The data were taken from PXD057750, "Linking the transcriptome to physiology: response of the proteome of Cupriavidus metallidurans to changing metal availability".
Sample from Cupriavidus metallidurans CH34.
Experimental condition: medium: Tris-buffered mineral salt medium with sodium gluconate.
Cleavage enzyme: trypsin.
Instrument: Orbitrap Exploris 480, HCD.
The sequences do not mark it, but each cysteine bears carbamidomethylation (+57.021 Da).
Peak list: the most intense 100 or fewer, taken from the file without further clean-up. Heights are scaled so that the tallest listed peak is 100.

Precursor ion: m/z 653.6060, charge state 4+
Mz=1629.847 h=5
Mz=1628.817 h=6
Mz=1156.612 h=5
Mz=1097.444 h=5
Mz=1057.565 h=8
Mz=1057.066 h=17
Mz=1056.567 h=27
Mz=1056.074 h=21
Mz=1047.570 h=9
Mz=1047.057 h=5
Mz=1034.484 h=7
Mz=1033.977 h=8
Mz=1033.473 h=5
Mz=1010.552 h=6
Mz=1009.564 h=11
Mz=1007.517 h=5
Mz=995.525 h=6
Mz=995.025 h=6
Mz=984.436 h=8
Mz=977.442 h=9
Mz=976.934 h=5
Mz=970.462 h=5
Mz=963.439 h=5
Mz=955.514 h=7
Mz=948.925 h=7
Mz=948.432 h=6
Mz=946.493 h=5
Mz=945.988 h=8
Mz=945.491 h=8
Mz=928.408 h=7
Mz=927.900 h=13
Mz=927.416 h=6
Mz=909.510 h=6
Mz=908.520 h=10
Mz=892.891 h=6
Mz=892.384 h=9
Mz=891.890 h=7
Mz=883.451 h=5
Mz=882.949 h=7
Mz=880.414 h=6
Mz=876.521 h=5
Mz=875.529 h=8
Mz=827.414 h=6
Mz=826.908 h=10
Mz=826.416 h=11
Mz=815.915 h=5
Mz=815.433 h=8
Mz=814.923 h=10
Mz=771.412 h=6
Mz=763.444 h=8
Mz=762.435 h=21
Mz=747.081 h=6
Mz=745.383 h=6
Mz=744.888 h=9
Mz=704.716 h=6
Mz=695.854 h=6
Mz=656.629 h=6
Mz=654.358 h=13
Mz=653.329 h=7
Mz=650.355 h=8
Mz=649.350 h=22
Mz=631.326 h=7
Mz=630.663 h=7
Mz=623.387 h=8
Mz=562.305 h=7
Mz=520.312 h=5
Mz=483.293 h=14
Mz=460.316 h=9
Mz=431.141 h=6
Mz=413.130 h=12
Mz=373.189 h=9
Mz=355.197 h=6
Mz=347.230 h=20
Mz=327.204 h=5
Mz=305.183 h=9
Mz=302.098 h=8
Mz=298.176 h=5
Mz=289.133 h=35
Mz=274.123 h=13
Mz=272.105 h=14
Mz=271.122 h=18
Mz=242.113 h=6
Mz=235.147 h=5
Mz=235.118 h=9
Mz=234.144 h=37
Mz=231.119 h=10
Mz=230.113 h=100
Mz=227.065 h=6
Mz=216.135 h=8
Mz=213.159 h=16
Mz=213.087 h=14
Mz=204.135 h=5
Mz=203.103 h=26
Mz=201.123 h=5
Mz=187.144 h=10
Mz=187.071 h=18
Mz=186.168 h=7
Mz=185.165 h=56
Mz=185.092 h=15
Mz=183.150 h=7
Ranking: {"VLCKPGSIKPHTHFTGEVYILSK": "very strong"}
PTMs: only the fixed ones
Molecular formula: C120H191N31O32S
Precursor mass error: -1.7 ppm
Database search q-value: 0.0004
Protein match: Elongation factor Tu (tuf1, Q1LI13)
Protein positions: 294-316
Taxon: Cupriavidus metallidurans
Measured neutral mass: 2610.395 Da
Specificity: one end was not made by the enzyme
Stretches of unproven order: V1-L2, P5-K9, P10-H13, G16-E17, S22-K23
Peaks accounted for:
* 185.165 = a2
* 234.144 = y2
* 1056.567 = y19^2 iso1
* 649.350 = parent-17^4
* 1056.074 = y19^2
* 347.230 = y3
* 1057.066 = y19^2 iso2
* 213.159 = b2
* 483.293 = b9-18^2
* 1009.564 = y9
* 908.520 = y8
* 814.923 = y14^2
* 373.189 = b3
* 460.316 = y4
* 1047.570 = y19-17^2
* 623.387 = y5
* 216.135 = y2-18
* 945.988 = b17^2 iso1
* 945.491 = b17^2
* 1057.565 = y19^2 iso3
* 630.663 = b17^3
* 186.168 = a2 iso1
* 242.113 = internal PGS
* 995.025 = b18^2
* 995.525 = b18^2 iso1
* 355.197 = internal PGSI
* 747.081 = y20^3
* 1628.817 = y14
* 235.147 = y2 iso1
* 1156.612 = y10
* 946.493 = b17^2 iso2
* 1047.057 = y19-18^2